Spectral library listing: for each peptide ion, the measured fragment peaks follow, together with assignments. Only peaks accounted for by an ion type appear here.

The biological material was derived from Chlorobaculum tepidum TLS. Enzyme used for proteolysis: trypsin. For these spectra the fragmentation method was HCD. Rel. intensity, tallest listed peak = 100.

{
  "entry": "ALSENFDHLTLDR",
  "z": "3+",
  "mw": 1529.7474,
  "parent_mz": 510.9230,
  "peaks": [[185.128,49,"b_2"],[189.087,33,"int. SE-CO"],[217.082,27,"int. SE"],[244.165,13,"a_3"],[273.121,12,"y_2-NH3"],[331.126,19,"int. SEN"],[377.714,20,"y_6^2+"],[403.229,19,"y_3"],[504.278,66,"y_4"],[565.784,51,"y_9^2+"],[617.363,65,"y_5"],[630.305,22,"y_10^2+"],[664.817,14,"y_11-H2O^2+"],[665.313,17,"y_11-NH3^2+"],[673.821,100,"y_11^2+"],[754.421,64,"y_6"],[869.447,59,"y_7"],[1016.517,21,"y_8"],[1130.556,21,"y_9"]]
}
Match confidence: high, 99%

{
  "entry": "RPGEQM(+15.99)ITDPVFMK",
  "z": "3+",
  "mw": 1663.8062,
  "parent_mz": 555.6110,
  "peaks": [[237.134,34,"b_2-NH3"],[254.162,25,"b_2"],[278.153,27,"y_2"],[284.646,28,"b_5^2+"],[425.220,65,"y_3"],[440.224,31,"b_4"],[568.285,100,"b_5"],[621.342,98,"y_5"],[715.317,62,"b_6"],[837.420,34,"y_7"]]
}
Match confidence: high, 99%

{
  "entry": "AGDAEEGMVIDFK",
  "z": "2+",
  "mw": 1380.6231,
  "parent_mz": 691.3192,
  "peaks": [[244.093,100,"b_3"],[287.134,25,"a_4"],[294.181,77,"y_2"],[315.129,20,"b_4"],[316.115,10,"int. DAE"],[318.112,11,"int. EGM"],[409.208,37,"y_3"],[522.292,40,"y_4"],[618.290,16,"y_11-H2O^2+"],[621.359,24,"y_5"],[752.403,11,"y_6"],[809.422,60,"y_7"],[938.465,58,"y_8"],[1067.515,23,"y_9"],[1138.545,16,"y_10"]]
}
Match confidence: high, 99%

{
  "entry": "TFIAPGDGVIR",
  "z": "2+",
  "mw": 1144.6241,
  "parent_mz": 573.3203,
  "peaks": [[221.129,71,"a_2"],[249.124,66,"b_2"],[357.202,26,"y_7^2+"],[362.208,16,"b_3"],[444.294,26,"y_4"],[616.344,11,"y_6"],[696.367,9,"y_7-NH3"],[713.397,100,"y_7"],[784.434,50,"y_8"],[897.519,38,"y_9"]]
}
Match confidence: high, 99%

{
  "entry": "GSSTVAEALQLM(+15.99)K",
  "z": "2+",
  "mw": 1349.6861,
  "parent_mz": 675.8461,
  "peaks": [[214.082,17,"b_3-H2O"],[230.150,13,"y_2-CH4SO"],[294.148,31,"y_2"],[315.130,40,"b_4-H2O"],[343.234,12,"y_3-CH4SO"],[407.232,33,"y_3"],[414.199,19,"b_5-H2O"],[535.291,27,"y_4"],[584.378,12,"y_5-CH4SO"],[648.376,21,"y_5"],[655.413,27,"y_6-CH4SO"],[719.411,29,"y_6"],[784.458,25,"y_7-CH4SO"],[848.454,45,"y_7"],[855.493,82,"y_8-CH4SO"],[919.491,100,"y_8"],[954.559,20,"y_9-CH4SO"],[1018.560,25,"y_9"]]
}
Match confidence: fairly high, 90%